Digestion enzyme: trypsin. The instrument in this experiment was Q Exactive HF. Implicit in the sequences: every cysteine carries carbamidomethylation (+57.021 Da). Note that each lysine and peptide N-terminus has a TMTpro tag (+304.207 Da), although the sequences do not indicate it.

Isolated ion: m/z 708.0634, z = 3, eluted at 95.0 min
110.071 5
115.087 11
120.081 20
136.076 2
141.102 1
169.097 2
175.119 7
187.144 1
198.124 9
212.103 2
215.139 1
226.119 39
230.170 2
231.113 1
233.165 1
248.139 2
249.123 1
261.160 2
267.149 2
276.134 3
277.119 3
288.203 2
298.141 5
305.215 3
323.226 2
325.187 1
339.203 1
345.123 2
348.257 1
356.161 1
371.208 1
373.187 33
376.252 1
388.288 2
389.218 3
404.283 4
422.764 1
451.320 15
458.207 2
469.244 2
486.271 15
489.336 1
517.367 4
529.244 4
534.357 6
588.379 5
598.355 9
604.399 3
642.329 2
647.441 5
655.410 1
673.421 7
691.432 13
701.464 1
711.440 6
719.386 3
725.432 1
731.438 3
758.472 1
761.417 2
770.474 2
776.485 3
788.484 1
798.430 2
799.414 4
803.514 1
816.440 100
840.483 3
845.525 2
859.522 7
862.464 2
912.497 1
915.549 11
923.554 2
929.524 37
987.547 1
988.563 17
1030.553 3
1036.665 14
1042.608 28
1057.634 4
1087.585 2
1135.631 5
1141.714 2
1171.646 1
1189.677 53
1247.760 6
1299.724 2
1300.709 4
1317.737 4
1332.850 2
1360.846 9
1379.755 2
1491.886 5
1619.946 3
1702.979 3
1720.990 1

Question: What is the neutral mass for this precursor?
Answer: Mass (neutral) 2121.168 Da, computed as (m/z − 1.00728) × 3.

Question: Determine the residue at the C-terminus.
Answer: K (lysine).

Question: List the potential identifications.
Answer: VLSSPAEFFELM(ox)K, probability 99%

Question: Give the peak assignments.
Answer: {"120.081": "immonium F", "305.215": "intact tag", "404.283": "b1", "451.320": "y1", "517.367": "b2", "534.357": "y2-CH4SO", "598.355": "y2", "604.399": "b3", "647.441": "y3-CH4SO", "673.421": "b4-H2O", "691.432": "b4", "711.440": "y3", "770.474": "b5-H2O", "776.485": "y4-CH4SO", "788.484": "b5", "840.483": "y4", "859.522": "b6", "923.554": "y5-CH4SO", "987.547": "y5", "988.563": "b7", "1135.631": "b8"}